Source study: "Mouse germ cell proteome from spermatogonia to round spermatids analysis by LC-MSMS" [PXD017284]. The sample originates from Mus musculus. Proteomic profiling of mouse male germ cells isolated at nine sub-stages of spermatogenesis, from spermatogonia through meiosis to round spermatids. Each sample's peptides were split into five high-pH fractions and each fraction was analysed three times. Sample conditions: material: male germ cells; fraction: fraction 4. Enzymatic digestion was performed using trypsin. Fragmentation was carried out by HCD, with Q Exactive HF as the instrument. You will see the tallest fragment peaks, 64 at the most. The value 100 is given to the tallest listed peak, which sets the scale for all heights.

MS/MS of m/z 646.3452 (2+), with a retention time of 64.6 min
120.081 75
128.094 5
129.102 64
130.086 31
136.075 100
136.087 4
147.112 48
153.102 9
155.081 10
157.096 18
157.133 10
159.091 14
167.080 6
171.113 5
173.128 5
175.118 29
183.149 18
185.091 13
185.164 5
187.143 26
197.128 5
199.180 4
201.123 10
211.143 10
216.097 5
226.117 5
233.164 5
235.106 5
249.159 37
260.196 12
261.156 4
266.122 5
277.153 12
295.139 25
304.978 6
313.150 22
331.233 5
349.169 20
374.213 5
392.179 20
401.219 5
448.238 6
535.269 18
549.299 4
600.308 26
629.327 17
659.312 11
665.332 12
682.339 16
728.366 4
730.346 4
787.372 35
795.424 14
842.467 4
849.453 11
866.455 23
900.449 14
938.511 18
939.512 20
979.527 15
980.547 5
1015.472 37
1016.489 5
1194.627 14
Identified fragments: y1 +K = 147.11 | y3 +SD = 349.17 | y4 +V = 448.24 | y5 +S = 535.27 | y6 +F = 682.34 | y7 +L = 795.42 | y8 +A = 866.46 | y9 +L = 979.53 | y11 +SQ = 1194.63 | b2 +PS = 185.09 | b3 +Q = 313.15 | y1-H2O = 129.10 | y1-NH3 = 130.09 | b2-H2O = 167.08 | b3-H2O = 295.14 | a2 = 157.10 | Imm-F = 120.08
Proposed peptides:
#1 PSQLALFSVSDK (99%)
Modifications: none
Chemical formula: C58H94N14O19
Backbone bonds with an ion: 10 of 11
Protein: Bifunctional purine biosynthesis protein ATIC (Atic, Q9CWJ9)
Protein positions: 3-14
Species: Mus musculus
Neutral mass: 1290.676 Da
Termini: one end was not made by the enzyme
Stretches of unproven order: S10-D11